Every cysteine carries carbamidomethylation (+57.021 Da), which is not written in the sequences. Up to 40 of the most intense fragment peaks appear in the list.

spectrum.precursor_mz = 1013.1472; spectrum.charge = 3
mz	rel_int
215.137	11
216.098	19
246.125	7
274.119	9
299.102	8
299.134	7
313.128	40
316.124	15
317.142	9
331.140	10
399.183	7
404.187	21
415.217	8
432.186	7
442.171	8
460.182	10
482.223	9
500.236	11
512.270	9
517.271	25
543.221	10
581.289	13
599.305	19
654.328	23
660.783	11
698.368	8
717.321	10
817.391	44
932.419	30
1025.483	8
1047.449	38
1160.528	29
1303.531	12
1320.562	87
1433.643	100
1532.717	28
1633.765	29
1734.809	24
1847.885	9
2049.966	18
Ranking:
- GSWETNTLVSDLTTVICLDDYHLNDR (99%)
Modified residues: only the fixed ones; Elemental formula: C130H201N35O47S; Error: +2.1 ppm; Bonds covered: 16 of 25; From protein: Phosphoribulokinase (Prk, B5Y5F0); Protein positions: 85-110; Measured neutral mass: 3036.420 Da; Residues the ladder does not order: G1-W3, T5-V9, S10-D11, N24-R26
Assignments: y11 at 1433.64, y10 at 1320.56, y6 at 817.39, b3-H2O at 313.13, y8 at 1047.45, y7 at 932.42, y13 at 1633.77, y9 at 1160.53, y12 at 1532.72, y4 at 517.27, y14 at 1734.81, y5 at 654.33, y3 at 404.19, internal-TN at 216.10, y17 at 2049.97, y10-NH3 at 1303.53, internal-TL at 215.14, y10++ at 660.78, y11++ at 717.32, b3 at 331.14, b4 at 460.18, b5-H2O at 543.22, y15 at 1847.89, internal-SW at 274.12, internal-TNT at 317.14, b4-H2O at 442.17, y17++ at 1025.48, internal-LVSD at 415.22, internal-SW-CO at 246.13, a4 at 432.19, internal-TNT-H2O at 299.13

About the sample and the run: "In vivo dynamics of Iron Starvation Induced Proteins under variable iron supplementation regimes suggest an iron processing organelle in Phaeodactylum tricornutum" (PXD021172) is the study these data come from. The sample is from Phaeodactylum tricornutum. Conditions of this sample: material: cells. Enzyme: trypsin. The mass spectrometer was Q Exactive Plus.